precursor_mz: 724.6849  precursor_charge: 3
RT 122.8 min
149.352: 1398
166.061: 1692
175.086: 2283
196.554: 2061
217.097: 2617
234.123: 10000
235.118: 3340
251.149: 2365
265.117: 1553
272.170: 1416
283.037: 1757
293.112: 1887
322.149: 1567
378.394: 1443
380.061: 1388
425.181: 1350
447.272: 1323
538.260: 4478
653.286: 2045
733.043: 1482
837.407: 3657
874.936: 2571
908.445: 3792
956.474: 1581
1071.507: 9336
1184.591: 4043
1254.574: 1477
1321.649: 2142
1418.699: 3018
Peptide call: NFYELSPHIYALADEAYR
Confidence: very strong, 99%
Elemental formula: C101H142N24O30
Calculated monoisotopic mass: 2171.0324 Da
Precursor error: +0.2 ppm
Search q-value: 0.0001
Organism: Sparus aurata
Observed mass: 2171.033 Da
Residues whose order the peaks leave open: N1-Y3, E4-S6, L12-A13, E15-R18
Marked peaks:
ion	m/z
a2+	234.123
internal PH	235.118
internal HI	251.149
internal YE-CO	265.117
internal YE	293.112
internal SPH	322.149
b3+	425.181
y4+	538.260
y5+	653.286
y7+	837.407
y8+	908.445
y9+	1071.507
y10+	1184.591
y11+	1321.649
y12+	1418.699

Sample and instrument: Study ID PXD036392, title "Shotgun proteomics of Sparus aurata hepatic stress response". Sample species: Sparus aurata. Experimental condition: material: liver; trial: net handling; time: 45 days. Digestion of the proteins employed trypsin. Measurements were performed with Q Exactive as the instrument.